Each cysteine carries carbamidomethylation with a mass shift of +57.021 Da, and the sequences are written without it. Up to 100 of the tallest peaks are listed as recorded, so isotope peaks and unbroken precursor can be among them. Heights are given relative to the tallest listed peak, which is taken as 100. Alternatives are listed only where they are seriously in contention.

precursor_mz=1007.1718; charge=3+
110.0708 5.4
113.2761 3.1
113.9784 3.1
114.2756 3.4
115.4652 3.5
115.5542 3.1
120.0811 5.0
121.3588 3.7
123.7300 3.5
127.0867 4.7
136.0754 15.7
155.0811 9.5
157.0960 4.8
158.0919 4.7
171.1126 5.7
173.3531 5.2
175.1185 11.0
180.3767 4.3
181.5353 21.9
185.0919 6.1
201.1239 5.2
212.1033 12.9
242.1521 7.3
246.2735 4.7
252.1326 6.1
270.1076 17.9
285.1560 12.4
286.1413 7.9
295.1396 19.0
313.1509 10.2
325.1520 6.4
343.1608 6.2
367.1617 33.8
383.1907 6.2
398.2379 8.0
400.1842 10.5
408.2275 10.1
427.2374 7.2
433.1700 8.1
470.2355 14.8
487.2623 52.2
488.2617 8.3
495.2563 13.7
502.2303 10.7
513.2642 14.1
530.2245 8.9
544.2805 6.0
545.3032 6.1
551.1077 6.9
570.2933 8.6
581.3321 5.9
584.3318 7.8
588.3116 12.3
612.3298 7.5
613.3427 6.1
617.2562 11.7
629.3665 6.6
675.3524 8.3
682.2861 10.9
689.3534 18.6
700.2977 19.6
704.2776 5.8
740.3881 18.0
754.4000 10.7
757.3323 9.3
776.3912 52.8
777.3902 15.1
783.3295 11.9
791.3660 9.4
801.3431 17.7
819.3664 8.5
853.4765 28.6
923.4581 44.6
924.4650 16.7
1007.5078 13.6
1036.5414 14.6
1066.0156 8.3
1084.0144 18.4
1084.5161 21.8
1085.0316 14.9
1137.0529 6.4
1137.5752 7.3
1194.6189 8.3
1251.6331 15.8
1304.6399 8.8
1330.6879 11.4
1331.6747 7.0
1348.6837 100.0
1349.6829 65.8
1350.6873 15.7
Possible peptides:
1. VALGDGVQLPPGDYSTTPGGTLFSTTPGGTR (99%)
Modified residues: none
Molecular formula: C132H207N35O46
Matched intensity: 70%
Bonds covered: 16 of 30
Protein's organism: Mus musculus
Precursor neutral mass: 3018.494 Da
Fragment assignments:
175.1185 → y1
487.2623 → y5
588.3116 → y6
689.3534 → y7
776.3912 → y8
923.4581 → y9
1036.5414 → y10
1137.5752 → y11
1194.6189 → y12
1251.6331 → y13
1348.6837 → y14
1084.0144 → y22++
171.1126 → b2
513.2642 → b6
612.3298 → b7
740.3881 → b8
853.4765 → b9
158.0919 → y1-NH3
470.2355 → y5-NH3
570.2933 → y6-H2O
286.1413 → y6-NH3++
1330.6879 → y14-H2O
1331.6747 → y14-NH3
495.2563 → b6-H2O
127.0867 → PG-CO internal
155.0811 → PG internal
157.0960 → GV internal
212.1033 → PGG internal
252.1326 → PPG internal
270.1076 → PGD internal
285.1560 → GVQ internal
313.1509 → TPGG internal
343.1608 → LGDG internal
367.1617 → PPGD internal
398.2379 → GVQL internal
400.1842 → DGVQ internal
433.1700 → PGDY internal
530.2245 → PPGDY internal
617.2562 → PPGDYS internal
120.0811 → imm F
136.0754 → imm Y
488.2617 → y5 isotope
777.3902 → y8 isotope
924.4650 → y9 isotope
1084.5161 → y22++ isotope
1349.6829 → y14 isotope
1350.6873 → y14 2nd isotope

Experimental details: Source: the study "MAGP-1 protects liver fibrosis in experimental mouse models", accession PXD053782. The biological material was derived from Mus musculus. The sample: material: liver extracellular matrix scaffold; genotype: wild type (Mfap2+/+ littermate); treatment: carbon tetrachloride (CCl4) injection; time: 8 weeks of CCl4; extract: decellularized insoluble matrix, in-solution digest. The sample was digested using trypsin. The instrument in this experiment was LTQ Orbitrap Elite; ions were fragmented by HCD.